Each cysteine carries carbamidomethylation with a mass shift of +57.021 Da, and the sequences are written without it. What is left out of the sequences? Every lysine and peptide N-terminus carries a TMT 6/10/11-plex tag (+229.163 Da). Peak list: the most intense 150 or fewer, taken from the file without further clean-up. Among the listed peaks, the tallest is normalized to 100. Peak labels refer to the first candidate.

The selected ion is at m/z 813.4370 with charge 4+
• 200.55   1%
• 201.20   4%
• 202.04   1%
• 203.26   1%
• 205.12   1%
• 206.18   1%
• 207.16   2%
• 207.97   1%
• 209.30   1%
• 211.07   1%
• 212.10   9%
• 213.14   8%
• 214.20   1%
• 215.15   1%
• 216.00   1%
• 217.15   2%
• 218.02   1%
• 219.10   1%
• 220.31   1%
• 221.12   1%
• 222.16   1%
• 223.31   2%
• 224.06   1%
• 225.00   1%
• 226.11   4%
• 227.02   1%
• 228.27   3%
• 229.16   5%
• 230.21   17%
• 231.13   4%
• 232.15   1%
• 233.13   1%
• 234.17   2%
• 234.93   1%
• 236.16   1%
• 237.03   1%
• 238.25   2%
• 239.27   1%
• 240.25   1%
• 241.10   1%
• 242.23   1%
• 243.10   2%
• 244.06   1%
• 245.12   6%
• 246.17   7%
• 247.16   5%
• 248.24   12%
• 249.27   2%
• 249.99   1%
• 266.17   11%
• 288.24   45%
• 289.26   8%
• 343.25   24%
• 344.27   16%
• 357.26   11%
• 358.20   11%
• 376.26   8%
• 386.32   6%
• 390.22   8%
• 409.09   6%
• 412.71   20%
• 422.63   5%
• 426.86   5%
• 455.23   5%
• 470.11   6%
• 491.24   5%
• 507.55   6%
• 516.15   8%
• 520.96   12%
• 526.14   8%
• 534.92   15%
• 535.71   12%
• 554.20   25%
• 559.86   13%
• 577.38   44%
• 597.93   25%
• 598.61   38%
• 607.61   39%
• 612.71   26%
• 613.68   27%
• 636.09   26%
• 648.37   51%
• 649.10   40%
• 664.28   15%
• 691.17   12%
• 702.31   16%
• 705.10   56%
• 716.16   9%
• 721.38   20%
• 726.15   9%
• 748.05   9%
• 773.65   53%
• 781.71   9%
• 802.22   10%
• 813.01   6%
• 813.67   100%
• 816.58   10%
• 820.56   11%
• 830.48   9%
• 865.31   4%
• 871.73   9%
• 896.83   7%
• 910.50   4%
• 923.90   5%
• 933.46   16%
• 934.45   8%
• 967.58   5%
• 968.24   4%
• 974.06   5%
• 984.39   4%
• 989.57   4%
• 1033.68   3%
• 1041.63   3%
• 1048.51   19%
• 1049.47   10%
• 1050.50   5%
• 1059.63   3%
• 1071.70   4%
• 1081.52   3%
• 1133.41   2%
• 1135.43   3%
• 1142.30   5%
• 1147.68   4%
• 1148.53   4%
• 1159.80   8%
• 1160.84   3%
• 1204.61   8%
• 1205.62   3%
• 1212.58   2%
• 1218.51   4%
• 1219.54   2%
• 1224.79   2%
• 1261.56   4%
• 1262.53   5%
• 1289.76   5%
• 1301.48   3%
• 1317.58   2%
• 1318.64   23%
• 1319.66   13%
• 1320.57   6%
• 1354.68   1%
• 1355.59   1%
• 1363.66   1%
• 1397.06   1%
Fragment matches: y2+ +IR = 288.24, y6+ = 721.38, y8+ +LV = 933.46, y9+ +D = 1048.51, y10+ +V = 1147.68, y11+ +G = 1204.61, y12+ +G = 1261.56, y13+ +G = 1318.64, b1+ +C = 390.22, b5++ = 520.96, b6++ +I = 577.38, b7+ +A = 1224.79, b8++ +A = 648.37, b9++ +I = 705.10, b11++ +HG = 802.22, b12++ +G = 830.48, b13++ +C = 910.50, b13+++ = 607.61, b17+++ = 702.31, b19++ +VD = 1159.80, b10++ or b19+++ = 773.65, a3+ or y16-NH3++ = 816.58, y8+ iso1 = 934.45, y11+ iso1 = 1205.62, y13+ iso1 = 1319.66
Sequence: CPKPVIAAIHGGCIGGGVDLVSACDIR (99%)
Modified residues: only the fixed ones
Calculated monoisotopic mass: 3249.7190 Da
Precursor error: -0.0 ppm
Bonds covered: 17 of 26
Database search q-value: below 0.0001
Protein: Delta(3,5)-Delta(2,4)-dienoyl-CoA isomerase, mitochondrial (Ech1, O35459)
Location: 158-184
Species: Mus musculus
Precursor neutral mass: 3249.719 Da
Residues the ladder does not order: P2-V5, H10-G11, L20-V21, S22-D25, I26-R27

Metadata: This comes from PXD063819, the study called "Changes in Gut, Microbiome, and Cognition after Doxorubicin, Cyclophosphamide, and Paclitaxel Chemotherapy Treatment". The sample was sourced from Mus musculus. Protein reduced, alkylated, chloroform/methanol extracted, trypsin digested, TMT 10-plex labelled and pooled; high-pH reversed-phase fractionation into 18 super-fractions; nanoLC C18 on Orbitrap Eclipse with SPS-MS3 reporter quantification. Proteolysis was carried out with trypsin. Note that the instrument was Orbitrap Eclipse. MS2 resolution: low (0.5 m/z tolerance).